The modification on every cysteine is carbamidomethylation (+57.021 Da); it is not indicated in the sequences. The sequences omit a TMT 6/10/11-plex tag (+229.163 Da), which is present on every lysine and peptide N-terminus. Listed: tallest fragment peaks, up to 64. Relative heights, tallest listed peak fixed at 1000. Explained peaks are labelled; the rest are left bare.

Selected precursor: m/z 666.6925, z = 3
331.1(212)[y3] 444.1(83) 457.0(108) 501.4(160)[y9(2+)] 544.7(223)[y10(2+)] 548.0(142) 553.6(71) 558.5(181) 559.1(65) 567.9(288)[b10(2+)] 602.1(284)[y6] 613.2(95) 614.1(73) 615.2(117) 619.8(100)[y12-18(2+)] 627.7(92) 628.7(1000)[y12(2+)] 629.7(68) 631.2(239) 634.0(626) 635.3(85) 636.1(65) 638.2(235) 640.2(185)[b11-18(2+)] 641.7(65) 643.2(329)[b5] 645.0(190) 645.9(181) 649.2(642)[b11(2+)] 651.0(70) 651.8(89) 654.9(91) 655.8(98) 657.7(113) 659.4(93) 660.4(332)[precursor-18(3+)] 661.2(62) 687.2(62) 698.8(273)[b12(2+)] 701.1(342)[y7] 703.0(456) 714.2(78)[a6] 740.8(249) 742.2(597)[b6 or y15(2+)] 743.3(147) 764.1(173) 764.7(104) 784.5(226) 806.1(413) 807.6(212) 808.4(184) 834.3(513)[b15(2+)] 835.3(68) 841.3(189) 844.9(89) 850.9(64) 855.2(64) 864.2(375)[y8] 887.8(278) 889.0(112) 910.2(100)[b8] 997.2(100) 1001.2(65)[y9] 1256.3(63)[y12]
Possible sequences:
1) DGLAGVPASHYVGVDGVR (highly likely)
Modified residues: only the fixed ones
Chemical formula: C85[13C]4H141N24[15N]O27
Backbone bonds with an ion: 8 of 17
Source protein: Protocadherin gamma A10 (Pcdhga10, Q91XY9)
Location: 728-745
Organism: Mus musculus
Residues the ladder does not order: D1-G5, P7-A8, G13-D15, G16-R18

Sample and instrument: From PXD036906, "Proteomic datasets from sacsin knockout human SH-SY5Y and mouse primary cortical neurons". The sample is from Mus musculus. The peptides come from proteins digested with trypsin. MS/MS fragmentation: CID. Fragment masses are of low resolution, good to about 0.5 m/z.